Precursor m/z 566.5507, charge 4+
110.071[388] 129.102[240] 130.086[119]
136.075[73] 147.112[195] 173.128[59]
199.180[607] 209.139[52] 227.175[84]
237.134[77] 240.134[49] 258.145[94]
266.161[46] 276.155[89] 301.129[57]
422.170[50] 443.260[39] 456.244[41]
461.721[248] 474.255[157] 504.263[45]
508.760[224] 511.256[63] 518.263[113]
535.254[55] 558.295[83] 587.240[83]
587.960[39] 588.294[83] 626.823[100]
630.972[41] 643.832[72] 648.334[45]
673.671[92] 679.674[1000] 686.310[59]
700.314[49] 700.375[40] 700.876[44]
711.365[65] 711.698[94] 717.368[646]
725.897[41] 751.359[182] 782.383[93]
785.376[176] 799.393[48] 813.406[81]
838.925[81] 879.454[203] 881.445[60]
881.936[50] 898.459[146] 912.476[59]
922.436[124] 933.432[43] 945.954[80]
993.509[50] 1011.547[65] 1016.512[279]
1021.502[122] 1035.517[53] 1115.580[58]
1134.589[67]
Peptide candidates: {"LLGEREDVVHVHKYNPTEK": 0.99}
Protein's organism: Homo sapiens
Precursor neutral mass: 2262.174 Da
Order taken from the database: G3-D7, P16-T17
Ion assignments: immonium H (110.071), y1-H2O (129.102), y1-NH3 (130.086), immonium Y (136.075), y1 (147.112), a2 (199.180), internal-VH-CO (209.139), b2 (227.175), internal-VH (237.134), y2-H2O (258.145), internal-HK (266.161), y2 (276.155), y4-H2O (456.244), y4 (474.255), y8^2 (508.760), y9^2 (558.295), y5 (588.294), y10^2 (626.823), y17^3 (679.674), y18^3 (717.368), y12^2 (725.897), y6 (751.359), b7 (813.406), y14-H2O^2 (838.925), y7 (879.454), b8 (912.476), b9 (1011.547), y8 (1016.512), y9 (1115.580)

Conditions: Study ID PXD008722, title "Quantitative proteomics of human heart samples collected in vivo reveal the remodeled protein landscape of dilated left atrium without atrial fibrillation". In terms of species, the sample is from Homo sapiens. Conditions of this sample: material: right atrium biopsy; clinical group: mitral valve regurgitation; fraction: 2. Cleavage enzyme: trypsin. Instrument: Q Exactive (fragmentation by HCD).